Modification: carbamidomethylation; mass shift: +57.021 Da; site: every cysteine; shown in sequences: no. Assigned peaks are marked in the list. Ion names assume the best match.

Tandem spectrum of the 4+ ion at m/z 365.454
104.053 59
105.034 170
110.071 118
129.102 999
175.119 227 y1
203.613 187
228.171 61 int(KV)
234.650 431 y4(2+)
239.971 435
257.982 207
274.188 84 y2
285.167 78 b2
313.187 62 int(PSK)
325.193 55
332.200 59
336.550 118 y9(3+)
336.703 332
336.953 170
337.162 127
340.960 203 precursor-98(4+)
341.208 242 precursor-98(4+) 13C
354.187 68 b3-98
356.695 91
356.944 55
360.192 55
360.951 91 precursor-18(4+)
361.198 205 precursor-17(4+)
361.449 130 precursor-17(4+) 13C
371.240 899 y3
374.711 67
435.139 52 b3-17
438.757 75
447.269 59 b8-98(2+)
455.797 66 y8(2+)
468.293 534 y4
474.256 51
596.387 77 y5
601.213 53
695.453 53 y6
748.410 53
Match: QRS[+79.9663]PSKVKPPVR
Probability: 0.95
Alternatives: -
Calculated monoisotopic mass: 1457.7868 Da; Backbone bonds with an ion: 9 of 11; Source protein: Treacle protein (TCOF1, Q13428); Location: 821-832; Measured neutral mass: 1457.787 Da

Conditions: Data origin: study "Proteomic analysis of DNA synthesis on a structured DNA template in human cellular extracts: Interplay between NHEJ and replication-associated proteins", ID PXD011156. Species of origin: Homo sapiens. DNA template-bound proteins from human cell extracts precipitated in methanol/ammonium acetate, reduced, alkylated, trypsin-digested; nanoLC-MS/MS on EASY-nLC 1000 with Q Exactive Plus.